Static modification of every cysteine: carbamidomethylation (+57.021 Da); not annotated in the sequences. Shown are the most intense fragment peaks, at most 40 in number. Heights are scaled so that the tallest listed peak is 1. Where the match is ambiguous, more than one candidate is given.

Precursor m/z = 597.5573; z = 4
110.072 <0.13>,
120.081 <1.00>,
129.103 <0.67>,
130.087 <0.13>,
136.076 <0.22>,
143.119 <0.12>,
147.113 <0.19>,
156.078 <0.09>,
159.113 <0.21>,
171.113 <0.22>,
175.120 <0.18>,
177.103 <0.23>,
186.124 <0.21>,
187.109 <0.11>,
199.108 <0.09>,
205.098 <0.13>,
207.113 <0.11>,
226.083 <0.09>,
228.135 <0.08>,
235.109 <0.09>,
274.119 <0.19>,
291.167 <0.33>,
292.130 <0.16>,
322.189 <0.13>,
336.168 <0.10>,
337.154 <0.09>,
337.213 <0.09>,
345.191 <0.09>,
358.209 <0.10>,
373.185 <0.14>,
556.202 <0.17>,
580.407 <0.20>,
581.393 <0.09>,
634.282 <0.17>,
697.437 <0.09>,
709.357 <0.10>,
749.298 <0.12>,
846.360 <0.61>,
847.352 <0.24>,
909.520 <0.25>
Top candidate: IGFSVQPDRLELGKPDNNDGSK via the M+1 peak (probable)
PTMs: none
Calculated monoisotopic mass: 2385.1925 Da
Bond coverage: 5 of 21
Neutral mass: 2386.200 Da (M+1 peak)
Order taken from the database: I1-G2, F3-K14, P15-D16, N17-D19, G20-S21
Ions assigned: 147.113: y1 +K, 291.167: y3 +GS, 634.282: y6 +NND, 846.360: y8 +PD, 171.113: b2 +IG, 129.103: y1-H2O, 130.087: y1-NH3, 143.119: a2, 274.119: int GFS-H2O, 292.130: int GFS, 556.202: int PDNND, 120.081: imm(F)

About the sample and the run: Sample from Homo sapiens. Digestion protease: trypsin. Method used for fragmentation: HCD.